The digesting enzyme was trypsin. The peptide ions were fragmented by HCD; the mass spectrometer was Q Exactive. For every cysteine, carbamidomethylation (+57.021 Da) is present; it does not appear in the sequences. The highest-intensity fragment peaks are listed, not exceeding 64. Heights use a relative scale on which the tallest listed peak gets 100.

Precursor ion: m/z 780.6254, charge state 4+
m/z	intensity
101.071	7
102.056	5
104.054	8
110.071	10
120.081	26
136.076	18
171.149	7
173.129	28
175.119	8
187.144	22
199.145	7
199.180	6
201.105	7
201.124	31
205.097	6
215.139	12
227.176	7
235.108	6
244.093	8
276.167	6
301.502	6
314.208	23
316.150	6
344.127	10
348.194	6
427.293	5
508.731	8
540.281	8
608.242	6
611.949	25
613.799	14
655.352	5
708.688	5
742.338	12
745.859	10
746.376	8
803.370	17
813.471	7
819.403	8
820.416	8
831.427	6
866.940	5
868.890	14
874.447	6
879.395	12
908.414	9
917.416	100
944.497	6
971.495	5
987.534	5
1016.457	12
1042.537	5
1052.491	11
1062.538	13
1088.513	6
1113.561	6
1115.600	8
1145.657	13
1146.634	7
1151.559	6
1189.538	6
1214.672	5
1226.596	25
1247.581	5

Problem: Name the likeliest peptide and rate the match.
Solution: SLLLTDVAMENVPMDTYPIHHSDTTYR
Confidence: 99%

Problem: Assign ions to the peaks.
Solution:
175.119 y1
540.281 y4
742.338 y6
879.395 y7
1016.457 y8
508.731 y8²⁺
1226.596 y10
613.799 y10²⁺
745.859 y12²⁺
803.370 y13²⁺
868.890 y14²⁺
917.416 y15²⁺
611.949 y15³⁺
1189.538 y20²⁺
201.124 b2
314.208 b3
427.293 b4
813.471 b8
908.414 y15-H2O²⁺
173.129 a2
187.144 int(LT-CO)
199.180 int(LL-CO)
215.139 int(LT)
227.176 int(LL)
244.093 int(EN)
316.150 int(TDV)
344.127 int(PMD)
608.242 int(PMDTY)
102.056 immonium E
104.054 immonium M
110.071 immonium H
136.076 immonium Y

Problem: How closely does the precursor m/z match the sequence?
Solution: Error in ppm: -0.5 (calculated m/z 780.6258).

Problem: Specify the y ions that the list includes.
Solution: y1, y4, y6, y7, y8, y10, y12, y13, y14, y15 and y20.

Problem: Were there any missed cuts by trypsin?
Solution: No missed sites.